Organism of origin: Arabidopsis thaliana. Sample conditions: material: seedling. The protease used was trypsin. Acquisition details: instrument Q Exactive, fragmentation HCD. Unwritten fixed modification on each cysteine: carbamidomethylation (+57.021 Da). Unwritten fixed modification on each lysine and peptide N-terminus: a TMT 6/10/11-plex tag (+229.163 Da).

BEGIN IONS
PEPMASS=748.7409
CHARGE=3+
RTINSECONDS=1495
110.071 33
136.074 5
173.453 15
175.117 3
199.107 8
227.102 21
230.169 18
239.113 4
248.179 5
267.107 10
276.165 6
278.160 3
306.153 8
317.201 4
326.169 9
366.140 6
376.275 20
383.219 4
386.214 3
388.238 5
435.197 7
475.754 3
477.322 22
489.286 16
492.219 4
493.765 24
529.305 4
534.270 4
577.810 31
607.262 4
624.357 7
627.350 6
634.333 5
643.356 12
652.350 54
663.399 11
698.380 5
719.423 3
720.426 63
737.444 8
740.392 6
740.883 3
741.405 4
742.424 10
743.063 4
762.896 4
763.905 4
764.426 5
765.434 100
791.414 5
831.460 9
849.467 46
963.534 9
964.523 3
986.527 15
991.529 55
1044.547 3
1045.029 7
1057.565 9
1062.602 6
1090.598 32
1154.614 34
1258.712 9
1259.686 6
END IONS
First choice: SATYLPEVPAHEGWTK (99%)
PTMs: only the fixed ones
Molecular formula: C98[13C]8H160N22[15N]2O29
Theoretical neutral mass: 2243.1992 Da
Precursor error: +0.7 ppm
Explained intensity: 84%
Source protein: Uncharacterized protein At2g38710 (At2g38710, Q9ZVJ2)
Protein positions: 133-148
Taxon: Arabidopsis thaliana
Annotated peaks: 376.275 is y1, 477.322 is y2, 663.399 is y3, 720.426 is y4, 849.467 is y5, 986.527 is y6, 493.765 is y6(2+), 1057.565 is y7, 1154.614 is y8, 577.810 is y8(2+), 627.350 is y9(2+), 740.392 is y11(2+), 317.201 is b1, 388.238 is b2, 489.286 is b3, 652.350 is b4, 765.434 is b5, 991.529 is b7, 1090.598 is b8, 698.380 is b11(2+), 762.896 is b12(2+), 791.414 is b13(2+), 831.460 is y5-18, 634.333 is b4-18, 624.357 is a4, 737.444 is a5, 963.534 is a7, 1062.602 is a8, 743.063 is parent-17(3+), 199.107 is PE-28 internal, 227.102 is PE internal, 239.113 is HE-28 internal, 267.107 is HE internal, 326.169 is PEV internal, 435.197 is PAHE internal, 492.219 is PAHEG internal, 110.071 is imm. H, 136.074 is imm. Y, 230.169 is cleaved tag